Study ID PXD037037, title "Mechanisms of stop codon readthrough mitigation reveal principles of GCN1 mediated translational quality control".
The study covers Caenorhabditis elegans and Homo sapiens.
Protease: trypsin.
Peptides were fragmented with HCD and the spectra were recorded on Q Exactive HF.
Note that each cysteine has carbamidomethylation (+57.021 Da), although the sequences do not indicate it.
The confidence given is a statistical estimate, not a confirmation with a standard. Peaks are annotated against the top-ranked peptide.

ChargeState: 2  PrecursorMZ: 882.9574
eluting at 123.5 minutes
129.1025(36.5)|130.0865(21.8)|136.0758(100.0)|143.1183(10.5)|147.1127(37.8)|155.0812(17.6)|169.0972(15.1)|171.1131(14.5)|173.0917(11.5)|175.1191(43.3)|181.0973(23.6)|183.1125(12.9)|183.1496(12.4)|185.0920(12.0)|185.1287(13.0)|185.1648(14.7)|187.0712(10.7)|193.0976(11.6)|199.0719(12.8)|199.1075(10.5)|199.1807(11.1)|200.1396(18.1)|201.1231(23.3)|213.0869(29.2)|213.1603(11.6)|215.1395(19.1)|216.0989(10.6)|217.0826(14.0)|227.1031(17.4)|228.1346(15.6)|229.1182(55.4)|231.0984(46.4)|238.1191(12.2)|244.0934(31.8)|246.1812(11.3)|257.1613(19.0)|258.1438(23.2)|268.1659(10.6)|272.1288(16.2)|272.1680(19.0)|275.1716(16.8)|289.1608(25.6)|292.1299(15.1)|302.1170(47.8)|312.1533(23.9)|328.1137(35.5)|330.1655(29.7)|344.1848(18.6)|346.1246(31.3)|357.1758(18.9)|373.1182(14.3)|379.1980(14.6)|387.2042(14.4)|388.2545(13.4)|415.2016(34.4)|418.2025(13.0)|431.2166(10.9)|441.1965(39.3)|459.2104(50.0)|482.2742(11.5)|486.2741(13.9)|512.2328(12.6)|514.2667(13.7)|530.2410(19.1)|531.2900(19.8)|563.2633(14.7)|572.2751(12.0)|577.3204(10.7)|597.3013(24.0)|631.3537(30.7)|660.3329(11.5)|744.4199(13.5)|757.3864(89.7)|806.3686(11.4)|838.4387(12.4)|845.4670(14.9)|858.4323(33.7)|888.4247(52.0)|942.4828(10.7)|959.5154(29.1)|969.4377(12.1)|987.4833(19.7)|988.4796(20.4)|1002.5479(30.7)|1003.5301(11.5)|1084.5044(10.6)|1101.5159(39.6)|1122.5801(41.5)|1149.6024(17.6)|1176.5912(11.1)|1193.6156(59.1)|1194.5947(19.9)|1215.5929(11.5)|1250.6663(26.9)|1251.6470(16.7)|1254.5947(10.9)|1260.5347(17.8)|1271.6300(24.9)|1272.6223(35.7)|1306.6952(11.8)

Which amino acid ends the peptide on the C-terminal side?
It is lysine (K).

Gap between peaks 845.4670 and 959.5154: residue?
The difference is 114.0484, which corresponds to asparagine (N), residue mass 114.0429.

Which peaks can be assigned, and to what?
136.0758 immonium Y, 1193.6156 y10, 229.1182 b2, 459.2104 b4, 1122.5801 y9, 441.1965 b4-18, 147.1127 y1, 129.1025 y1-18, 328.1137 int(DTE-18), 346.1246 int(DTE), 330.1655 b3, 959.5154 y8, 312.1533 b3-18, 201.1231 a2, 258.1438 y2-17, 130.0865 y1-17, 257.1613 y2-18, 357.1758 int(INE), 275.1716 y2, 845.4670 y7, 744.4199 y6, 388.2545 y3, 1306.6952 y11, 1176.5912 y10-17, 431.2166 a4, 942.4828 y8-17

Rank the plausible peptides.
  IDTEIAYNTINEIQK	99%

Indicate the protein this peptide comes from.
Conserved plasma membrane protein (CELE_F54F7.6, Q20793, Caenorhabditis elegans), residues 197 to 211.

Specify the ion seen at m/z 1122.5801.
The signal at m/z 1122.5801 corresponds to y9, namely the last 9 residues (YNTINEIQK), charge 1+.